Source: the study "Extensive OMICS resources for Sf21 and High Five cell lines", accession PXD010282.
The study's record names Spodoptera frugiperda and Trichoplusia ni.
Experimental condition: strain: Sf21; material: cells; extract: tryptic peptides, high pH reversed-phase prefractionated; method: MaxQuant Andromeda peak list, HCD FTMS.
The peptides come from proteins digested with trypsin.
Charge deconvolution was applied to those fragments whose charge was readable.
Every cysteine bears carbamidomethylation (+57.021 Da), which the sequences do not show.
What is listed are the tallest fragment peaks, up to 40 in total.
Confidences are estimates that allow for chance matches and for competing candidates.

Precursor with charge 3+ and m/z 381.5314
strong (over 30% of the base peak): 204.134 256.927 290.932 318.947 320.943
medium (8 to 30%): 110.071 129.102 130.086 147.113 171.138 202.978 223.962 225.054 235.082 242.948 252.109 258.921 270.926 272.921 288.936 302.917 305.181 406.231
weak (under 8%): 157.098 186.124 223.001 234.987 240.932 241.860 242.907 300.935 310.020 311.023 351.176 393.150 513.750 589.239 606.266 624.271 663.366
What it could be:
  VNHEGSLTTGK (99%)
Elemental formula: C47H79N15O18
Precursor mass error: -0.3 ppm
Matched intensity: 26%
Observed mass: 1141.572 Da
Stretches of unproven order: V1-H3, G5-S6
Annotation: 110.07 = immonium H, 129.10 = y1-H2O+, 130.09 = y1-NH3+, 147.11 = y1+, 186.12 = a2+, 204.13 = y2+, 305.18 = y3+, 351.18 = b3+, 406.23 = y4+, 513.75 = y10-NH3++, 606.27 = b6-H2O+, 624.27 = b6+, 663.37 = y7+